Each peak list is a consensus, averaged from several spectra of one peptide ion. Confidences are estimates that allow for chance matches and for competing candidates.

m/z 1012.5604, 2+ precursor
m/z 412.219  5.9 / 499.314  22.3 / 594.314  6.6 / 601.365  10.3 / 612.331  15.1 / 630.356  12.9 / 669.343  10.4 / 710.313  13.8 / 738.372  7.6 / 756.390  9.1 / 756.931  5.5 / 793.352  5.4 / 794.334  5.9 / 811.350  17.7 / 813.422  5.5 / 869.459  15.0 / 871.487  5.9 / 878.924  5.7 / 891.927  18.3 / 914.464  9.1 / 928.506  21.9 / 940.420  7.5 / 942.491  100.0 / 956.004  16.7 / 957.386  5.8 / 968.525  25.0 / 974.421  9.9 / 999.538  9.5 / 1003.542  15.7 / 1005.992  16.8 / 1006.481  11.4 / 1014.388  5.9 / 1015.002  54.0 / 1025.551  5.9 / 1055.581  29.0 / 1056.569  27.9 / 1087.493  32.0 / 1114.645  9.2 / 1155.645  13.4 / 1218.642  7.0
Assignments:
mz,ion
412.22,b4
594.31,b6-H2O
601.37,y5
612.33,b6
669.34,b7
738.37,b8-H2O
756.39,b8
869.46,b9
871.49,y8
928.51,y9
956.00,y20²⁺
968.53,b10
999.54,y10
1003.54,parent-H2O²⁺
1025.55,b11
1056.57,y11
1155.65,y12
Peptide candidates:
1. IPNSSLGSIVGAGGVNLAEIR: 99%
Modified residues: none; Monoisotopic mass: 2023.1062 Da; Share of listed intensity explained: 35%

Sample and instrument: Species sampled: Zea mays. Fragmentation = CID.